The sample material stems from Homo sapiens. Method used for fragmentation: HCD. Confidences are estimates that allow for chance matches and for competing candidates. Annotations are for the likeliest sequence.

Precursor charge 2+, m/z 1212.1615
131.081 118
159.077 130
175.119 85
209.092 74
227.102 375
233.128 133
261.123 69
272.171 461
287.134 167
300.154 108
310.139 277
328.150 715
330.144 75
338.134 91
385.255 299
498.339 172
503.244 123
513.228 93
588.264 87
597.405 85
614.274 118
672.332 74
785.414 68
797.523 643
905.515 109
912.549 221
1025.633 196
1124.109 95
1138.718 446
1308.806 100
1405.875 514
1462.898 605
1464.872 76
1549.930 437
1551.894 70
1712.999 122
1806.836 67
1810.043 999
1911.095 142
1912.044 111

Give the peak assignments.
y1 (175.119); y2 (272.171); y3 (385.255); y4 (498.339); y5 (597.405); y7 (797.523); y8 (912.549); y9 (1025.633); y10 (1138.718); y13 (1405.875); y14 (1462.898); y15 (1549.930); y16 (1712.999); y17 (1810.043); y18 (1911.095); b2 (159.077); b3 (287.134); b5 (513.228); b6 (614.274); a2 (131.081); int PE-H2O (209.092); int PE (227.102); int PY-CO (233.128); int PY (261.123); int PET-H2O (310.139); int PET (328.150); int PETPY (588.264)

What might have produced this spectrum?
SAQPETPYSGPGLLIDSLVLLPR
Probability: 0.99

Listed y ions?
y1, y2, y3, y4, y5, y7, y8, y9, y10, y13, y14, y15, y16, y17 and y18.

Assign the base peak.
m/z 1810.043 is due to y17, that is, the last 17 residues (PYSGPGLLIDSLVLLPR), charge 1+.